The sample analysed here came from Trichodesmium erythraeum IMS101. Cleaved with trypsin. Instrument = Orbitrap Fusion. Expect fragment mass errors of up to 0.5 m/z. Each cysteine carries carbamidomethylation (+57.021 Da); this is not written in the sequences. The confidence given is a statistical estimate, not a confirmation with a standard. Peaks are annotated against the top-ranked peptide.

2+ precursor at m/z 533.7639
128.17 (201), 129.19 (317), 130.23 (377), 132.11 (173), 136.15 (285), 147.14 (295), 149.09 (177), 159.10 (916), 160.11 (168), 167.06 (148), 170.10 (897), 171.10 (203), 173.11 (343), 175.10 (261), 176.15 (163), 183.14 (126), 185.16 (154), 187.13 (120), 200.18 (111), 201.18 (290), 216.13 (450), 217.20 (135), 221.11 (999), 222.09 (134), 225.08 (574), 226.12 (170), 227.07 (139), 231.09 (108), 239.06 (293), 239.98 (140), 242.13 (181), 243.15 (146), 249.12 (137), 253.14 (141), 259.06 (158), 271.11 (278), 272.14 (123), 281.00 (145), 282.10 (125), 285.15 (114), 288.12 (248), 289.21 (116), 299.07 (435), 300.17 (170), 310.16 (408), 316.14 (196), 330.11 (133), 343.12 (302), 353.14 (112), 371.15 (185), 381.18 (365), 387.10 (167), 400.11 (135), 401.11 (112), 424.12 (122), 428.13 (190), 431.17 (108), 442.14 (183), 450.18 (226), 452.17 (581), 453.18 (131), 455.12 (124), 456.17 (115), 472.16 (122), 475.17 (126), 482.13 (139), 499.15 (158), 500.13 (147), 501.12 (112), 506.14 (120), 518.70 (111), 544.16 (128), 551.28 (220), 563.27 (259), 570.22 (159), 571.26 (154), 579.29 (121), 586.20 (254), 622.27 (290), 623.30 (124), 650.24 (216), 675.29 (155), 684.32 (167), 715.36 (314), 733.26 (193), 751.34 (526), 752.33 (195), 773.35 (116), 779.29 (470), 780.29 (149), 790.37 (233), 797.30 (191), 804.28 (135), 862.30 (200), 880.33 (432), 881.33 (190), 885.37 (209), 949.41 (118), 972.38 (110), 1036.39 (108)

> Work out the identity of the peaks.
  452.17 y4
  751.34 y7
  880.33 y8
  310.16 y2
  381.18 y3
  147.14 y1
  622.27 y6
  136.15 imm Y
  288.12 a2
  551.28 y5
  316.14 b2
  752.33 y7 isotope
  881.33 y8 isotope
  453.18 y4 isotope
  623.30 y6 isotope

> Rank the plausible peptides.
WEEAVAAYK
P(correct): 99%
Also possible: nothing close

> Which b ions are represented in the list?
b2.